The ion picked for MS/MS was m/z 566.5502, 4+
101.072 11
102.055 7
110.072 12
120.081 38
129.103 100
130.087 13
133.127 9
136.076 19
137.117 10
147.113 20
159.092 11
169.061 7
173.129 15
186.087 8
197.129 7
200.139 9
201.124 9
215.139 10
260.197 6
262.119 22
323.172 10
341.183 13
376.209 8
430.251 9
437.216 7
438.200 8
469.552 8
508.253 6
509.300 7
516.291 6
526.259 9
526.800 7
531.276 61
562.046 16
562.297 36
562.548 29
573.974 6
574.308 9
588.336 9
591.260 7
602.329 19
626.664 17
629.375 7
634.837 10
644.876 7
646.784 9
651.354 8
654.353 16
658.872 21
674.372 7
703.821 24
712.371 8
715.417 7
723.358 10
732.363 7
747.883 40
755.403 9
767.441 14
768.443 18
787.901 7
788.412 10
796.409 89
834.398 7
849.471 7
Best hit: QGSLSAKPPESEGFGDRLFLK
Estimated probability: 0.99
Could also be: none in contention
Modifications: none
Monoisotopic mass: 2262.1644 Da
Intensity explained: 64%
Backbone bonds with an ion: 10 of 20
Protein match: Ankyrin repeat domain-containing protein 27 (ANKRD27, Q96NW4)
Location: 364-384
Organism: Homo sapiens
Order not shown by the fragments: S3-L4, S5-A6, P9-E10, S11-E12, G13-F19
Ions assigned:
101.072 11 a1
102.055 7 immonium E
110.072 12 none
120.081 38 immonium F
129.103 100 y1-H2O
130.087 13 y1-NH3
133.127 9 none
136.076 19 none
137.117 10 none
147.113 20 y1
159.092 11 none
169.061 7 b2-NH3
173.129 15 internal SL-CO
186.087 8 b2
197.129 7 none
200.139 9 internal AK
201.124 9 internal SL
215.139 10 none
260.197 6 y2
262.119 22 internal GFG
323.172 10 none
341.183 13 none
376.209 8 b8-H2O²⁺
430.251 9 none
437.216 7 none
438.200 8 none
469.552 8 none
508.253 6 none
509.300 7 none
516.291 6 none
526.259 9 b6-H2O
526.800 7 y9²⁺
531.276 61 y14³⁺
562.046 16 p-H2O⁴⁺
562.297 36 p-NH3⁴⁺
562.548 29 p-NH3⁴⁺ 13C
573.974 6 y15³⁺
574.308 9 y15³⁺ 13C
588.336 9 none
591.260 7 none
602.329 19 none
626.664 17 y17³⁺
629.375 7 none
634.837 10 y11²⁺
644.876 7 none
646.784 9 none
651.354 8 none
654.353 16 b7-H2O
658.872 21 none
674.372 7 none
703.821 24 none
712.371 8 y20³⁺
715.417 7 none
723.358 10 none
732.363 7 none
747.883 40 y13²⁺
755.403 9 none
767.441 14 none
768.443 18 none
787.901 7 y14-NH3²⁺
788.412 10 none
796.409 89 y14²⁺
834.398 7 none
849.471 7 none

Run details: The sample was obtained from Homo sapiens. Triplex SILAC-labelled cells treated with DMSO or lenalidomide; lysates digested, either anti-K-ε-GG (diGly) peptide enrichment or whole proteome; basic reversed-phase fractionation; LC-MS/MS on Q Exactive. Sample conditions: extract: whole proteome; method: triplex SILAC (light/medium/heavy), basic reversed-phase fractionation, Q Exactive; silac mix: light DMSO, medium lenalidomide 1 uM, heavy lenalidomide 10 uM; fraction: 09. Digestion enzyme: trypsin. Fragmented by HCD.